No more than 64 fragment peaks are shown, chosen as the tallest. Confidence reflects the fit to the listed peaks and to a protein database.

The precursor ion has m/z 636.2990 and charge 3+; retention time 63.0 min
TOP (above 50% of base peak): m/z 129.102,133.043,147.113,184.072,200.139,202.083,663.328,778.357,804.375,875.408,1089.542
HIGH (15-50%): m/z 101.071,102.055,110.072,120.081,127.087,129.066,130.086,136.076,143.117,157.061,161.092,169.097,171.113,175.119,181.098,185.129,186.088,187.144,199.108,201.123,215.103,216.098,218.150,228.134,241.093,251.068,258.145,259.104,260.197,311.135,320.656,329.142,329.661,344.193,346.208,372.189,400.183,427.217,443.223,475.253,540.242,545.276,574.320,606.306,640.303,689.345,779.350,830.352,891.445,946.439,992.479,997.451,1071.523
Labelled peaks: 147.113 -> y1 +K; 260.197 -> y2 +I; 606.306 -> y6; 663.328 -> y7 +G; 778.357 -> y8 +D; 891.445 -> y9 +L; 992.479 -> y10 +T; 1089.542 -> y11 +P; 545.276 -> y11^2; 202.083 -> b2 +[Carbamidomethyl]-GS; 259.104 -> b3 +G; 372.189 -> b4 +I; 443.223 -> b5 +A; 129.102 -> y1-H2O; 130.086 -> y1-NH3; 1071.523 -> y11-H2O; 184.072 -> b2-H2O; 241.093 -> b3-H2O; 540.242 -> b6-NH3; 640.303 -> b7-H2O; 344.193 -> a4; 258.145 -> SGI internal; 427.217 -> PTLD internal; 133.043 -> imm. C(cam)
ID: [Carbamidomethyl]-GSGIANTC[Carbamidomethyl]PTLDGGSSDIK
Reliability: more likely than not, 70%
Runners-up: anything else (less likely, 30%)

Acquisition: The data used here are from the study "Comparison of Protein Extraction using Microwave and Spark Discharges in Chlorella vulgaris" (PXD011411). The sample was prepared from Chlorella vulgaris. The sample: material: whole cells; treatment: spark discharge; extract: pellet; time: directly processed. The digestion used trypsin. The peptide ions were fragmented by HCD; the mass spectrometer was Q Exactive.